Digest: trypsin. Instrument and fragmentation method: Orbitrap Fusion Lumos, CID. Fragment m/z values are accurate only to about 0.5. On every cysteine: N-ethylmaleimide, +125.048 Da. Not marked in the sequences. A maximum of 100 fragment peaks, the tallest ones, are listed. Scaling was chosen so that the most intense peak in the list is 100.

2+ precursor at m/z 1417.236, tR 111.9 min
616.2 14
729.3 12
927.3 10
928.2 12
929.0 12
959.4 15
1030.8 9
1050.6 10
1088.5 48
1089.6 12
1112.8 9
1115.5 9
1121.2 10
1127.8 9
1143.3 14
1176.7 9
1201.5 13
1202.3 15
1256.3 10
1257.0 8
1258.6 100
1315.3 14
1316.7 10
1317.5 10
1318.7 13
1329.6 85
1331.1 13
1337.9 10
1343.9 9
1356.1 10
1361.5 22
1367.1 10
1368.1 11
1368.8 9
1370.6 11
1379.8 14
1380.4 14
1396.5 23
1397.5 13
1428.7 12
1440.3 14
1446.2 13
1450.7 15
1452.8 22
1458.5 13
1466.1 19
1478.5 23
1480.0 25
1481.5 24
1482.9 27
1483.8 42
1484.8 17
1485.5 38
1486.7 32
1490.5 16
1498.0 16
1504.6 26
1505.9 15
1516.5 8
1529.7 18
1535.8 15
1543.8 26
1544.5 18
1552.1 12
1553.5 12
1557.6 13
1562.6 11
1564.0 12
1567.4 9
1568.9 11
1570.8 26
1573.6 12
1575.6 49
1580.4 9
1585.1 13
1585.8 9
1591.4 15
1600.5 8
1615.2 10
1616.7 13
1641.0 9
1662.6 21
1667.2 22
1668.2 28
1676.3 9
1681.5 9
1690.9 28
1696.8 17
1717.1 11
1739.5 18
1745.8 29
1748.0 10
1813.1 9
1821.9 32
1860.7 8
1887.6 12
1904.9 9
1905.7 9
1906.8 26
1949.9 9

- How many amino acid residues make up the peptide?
  The peptide is 27 residues long.

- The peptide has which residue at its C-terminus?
  It is arginine (R).

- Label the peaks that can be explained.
  1258.6 y12, 1329.6 y13, 1575.6 b15, 1088.5 y10, 1821.9 y17, 1745.8 b17, 1690.9 y16, 1504.6 b14, 1543.8 y15, 959.4 y9, 616.2 y6, 1557.6 b15-H2O, 1201.5 y11, 1428.7 y14, 729.3 y7, 1089.6 y10 13C, 1115.5 a11, 1949.9 y18

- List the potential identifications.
  GTDLIAEIAQMFDVAGIETEIIAASVR
Match confidence: almost certain, 99%